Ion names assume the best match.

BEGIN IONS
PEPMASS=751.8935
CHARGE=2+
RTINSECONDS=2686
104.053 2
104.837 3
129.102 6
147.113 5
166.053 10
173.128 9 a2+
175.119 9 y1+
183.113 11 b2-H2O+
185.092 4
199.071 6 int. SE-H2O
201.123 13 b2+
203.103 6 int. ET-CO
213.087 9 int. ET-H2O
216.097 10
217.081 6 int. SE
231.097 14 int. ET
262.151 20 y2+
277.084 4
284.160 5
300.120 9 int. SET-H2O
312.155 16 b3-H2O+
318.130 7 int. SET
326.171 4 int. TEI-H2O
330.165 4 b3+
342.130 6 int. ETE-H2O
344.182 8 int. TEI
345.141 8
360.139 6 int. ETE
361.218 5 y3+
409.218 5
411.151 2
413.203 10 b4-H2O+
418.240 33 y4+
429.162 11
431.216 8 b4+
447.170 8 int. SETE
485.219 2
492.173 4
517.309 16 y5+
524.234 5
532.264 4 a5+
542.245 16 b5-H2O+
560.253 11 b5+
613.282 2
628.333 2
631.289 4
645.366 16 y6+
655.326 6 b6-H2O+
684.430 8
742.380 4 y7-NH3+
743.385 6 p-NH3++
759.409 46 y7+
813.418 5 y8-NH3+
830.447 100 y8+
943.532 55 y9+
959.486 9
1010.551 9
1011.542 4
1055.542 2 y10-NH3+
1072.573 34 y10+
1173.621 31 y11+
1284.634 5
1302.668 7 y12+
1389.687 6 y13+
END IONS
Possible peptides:
- LSETEIANQVGVSR | 99%
PTMs: none
Chemical formula: C62H107N19O24
Calculated monoisotopic mass: 1501.7736 Da
Mass error: -0.8 ppm
Share of listed intensity explained: 82%
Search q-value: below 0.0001
Protein: Transcriptional regulator, GntR family (Pden_5067, A1BC83)
Organism: Paracoccus denitrificans

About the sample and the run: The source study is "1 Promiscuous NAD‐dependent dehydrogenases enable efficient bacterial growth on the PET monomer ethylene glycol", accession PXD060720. Species of origin: Paracoccus denitrificans SD1. The sample: material: cells. Peptides were generated by digestion with trypsin. Acquired on Orbitrap Exploris 480 with HCD.